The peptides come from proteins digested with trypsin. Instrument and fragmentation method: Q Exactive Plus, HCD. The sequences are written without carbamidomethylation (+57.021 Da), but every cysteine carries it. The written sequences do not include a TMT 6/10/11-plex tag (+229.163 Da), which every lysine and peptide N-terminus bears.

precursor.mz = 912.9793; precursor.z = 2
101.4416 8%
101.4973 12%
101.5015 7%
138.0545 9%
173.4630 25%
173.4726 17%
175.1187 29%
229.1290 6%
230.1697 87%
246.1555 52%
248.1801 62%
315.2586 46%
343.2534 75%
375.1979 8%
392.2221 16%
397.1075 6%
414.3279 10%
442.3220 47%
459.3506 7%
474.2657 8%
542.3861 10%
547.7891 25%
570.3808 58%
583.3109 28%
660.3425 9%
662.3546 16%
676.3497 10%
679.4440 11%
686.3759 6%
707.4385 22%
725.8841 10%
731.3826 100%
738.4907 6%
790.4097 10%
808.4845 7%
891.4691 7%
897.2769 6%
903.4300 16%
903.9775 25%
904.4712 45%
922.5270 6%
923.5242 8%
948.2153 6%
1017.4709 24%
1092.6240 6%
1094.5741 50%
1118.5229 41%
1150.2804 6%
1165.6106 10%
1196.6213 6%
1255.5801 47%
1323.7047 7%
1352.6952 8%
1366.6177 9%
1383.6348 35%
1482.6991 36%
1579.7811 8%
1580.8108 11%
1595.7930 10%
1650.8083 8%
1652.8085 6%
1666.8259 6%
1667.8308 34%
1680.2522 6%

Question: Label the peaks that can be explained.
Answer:
y(1): 175.12
y(2)-NH3: 229.13
cleaved tag: 230.17
y(2): 246.16
a(1): 315.26
b(1): 343.25
y(3): 375.20
a(2): 414.33
b(2): 442.32
y(4): 474.27
a(3): 542.39
b(8) 2+: 547.79
b(3): 570.38
b(9) 2+: 583.31
y(5): 660.34
b(10) 2+: 676.35
a(4): 679.44
b(4): 707.44
b(11) 2+: 725.88
y(6): 731.38
b(12) 2+: 790.41
b(5): 808.48
y(8): 903.43
precursor-H2O 2+: 903.98
precursor-NH3 2+: 904.47
b(6): 922.53
y(9): 1017.47
b(8): 1094.57
y(10): 1118.52
b(9): 1165.61
y(11): 1255.58
y(12)-NH3: 1366.62
y(12): 1383.63
y(13): 1482.70

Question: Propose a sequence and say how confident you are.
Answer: {"IVQHTNGDAWVEAR": "confident"}